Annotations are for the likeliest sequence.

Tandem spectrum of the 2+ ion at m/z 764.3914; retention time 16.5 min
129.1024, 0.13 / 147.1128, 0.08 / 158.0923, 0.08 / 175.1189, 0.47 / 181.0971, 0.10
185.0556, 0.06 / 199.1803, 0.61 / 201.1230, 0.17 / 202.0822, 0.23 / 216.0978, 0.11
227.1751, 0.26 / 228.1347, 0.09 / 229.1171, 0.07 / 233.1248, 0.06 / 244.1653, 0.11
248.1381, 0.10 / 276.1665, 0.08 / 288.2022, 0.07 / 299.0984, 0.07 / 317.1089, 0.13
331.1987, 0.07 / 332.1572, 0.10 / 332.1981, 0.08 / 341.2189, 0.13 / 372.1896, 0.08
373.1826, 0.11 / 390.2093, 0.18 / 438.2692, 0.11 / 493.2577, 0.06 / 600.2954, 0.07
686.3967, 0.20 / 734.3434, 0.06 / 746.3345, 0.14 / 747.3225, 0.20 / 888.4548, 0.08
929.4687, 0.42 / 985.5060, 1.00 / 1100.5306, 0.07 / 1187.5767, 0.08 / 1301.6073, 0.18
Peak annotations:
y1 +R: 175.1189
y2 +L: 288.2022
y6: 686.3967
y8 +SD: 888.4548
y9 +P: 985.5060
y9++: 493.2577
y10 +D: 1100.5306
y11 +S: 1187.5767
y12 +N: 1301.6073
b2 +II: 227.1751
b3 +N: 341.2189
y1-NH3: 158.0923
a2: 199.1803
int. NS: 202.0822
int. IN: 228.1347
int. NSD-H2O: 299.0984
int. NSD: 317.1089
Proposed peptides: {"IINSDPSDAQQALR": 0.99}
Molecular formula: C63H106N20O24; Monoisotopic mass: 1526.7689 Da; Mass error: -0.4 ppm; Matched intensity: 59%; Bond coverage: 8 of 13; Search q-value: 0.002; Protein match: Lamina-associated polypeptide 2, isoforms alpha/zeta (Tmpo, Q61033); Protein positions: 602-615; Peptide ends: one end was not made by the enzyme; Order taken from the database: S7-D8, A9-A12

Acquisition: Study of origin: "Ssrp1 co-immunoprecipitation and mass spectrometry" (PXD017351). Sample from Mus musculus. Sample details: strain: E14 embryonic stem cells; material: cells; treatment: bait: 3HA-Ssrp1; extract: anti-HA immunoprecipitation. Digest: trypsin. Which instrument and fragmentation? Q Exactive and HCD.